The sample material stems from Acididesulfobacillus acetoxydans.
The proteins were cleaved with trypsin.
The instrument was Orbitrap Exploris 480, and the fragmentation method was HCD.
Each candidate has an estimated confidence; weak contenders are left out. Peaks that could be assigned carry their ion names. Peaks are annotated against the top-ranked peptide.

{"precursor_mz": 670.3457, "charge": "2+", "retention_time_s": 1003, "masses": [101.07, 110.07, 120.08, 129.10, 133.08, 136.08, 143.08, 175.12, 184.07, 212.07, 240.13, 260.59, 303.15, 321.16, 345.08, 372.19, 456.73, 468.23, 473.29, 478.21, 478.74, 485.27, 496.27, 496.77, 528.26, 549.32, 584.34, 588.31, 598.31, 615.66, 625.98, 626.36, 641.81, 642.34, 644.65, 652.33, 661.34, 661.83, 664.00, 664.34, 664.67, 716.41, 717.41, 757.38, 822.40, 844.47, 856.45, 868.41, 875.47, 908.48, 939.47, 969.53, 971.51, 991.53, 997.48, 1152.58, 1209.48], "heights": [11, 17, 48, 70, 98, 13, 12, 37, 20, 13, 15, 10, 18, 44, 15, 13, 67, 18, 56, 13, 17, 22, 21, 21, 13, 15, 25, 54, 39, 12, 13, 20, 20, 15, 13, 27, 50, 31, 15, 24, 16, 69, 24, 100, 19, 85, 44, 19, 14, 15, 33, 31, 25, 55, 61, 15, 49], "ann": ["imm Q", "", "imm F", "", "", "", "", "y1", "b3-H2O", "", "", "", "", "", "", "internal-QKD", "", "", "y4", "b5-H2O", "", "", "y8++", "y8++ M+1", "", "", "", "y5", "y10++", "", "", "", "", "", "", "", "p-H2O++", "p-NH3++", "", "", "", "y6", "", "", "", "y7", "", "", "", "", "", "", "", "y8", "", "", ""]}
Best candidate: GSGFFQKDGQIR, 0.99
Monoisotopic mass: 1338.6680 Da
Explained intensity: 36%
Organism: Acididesulfobacillus acetoxydans
Neutral mass: 1338.677 Da
Order taken from the database: G1-S2, G3-F4, G9-I11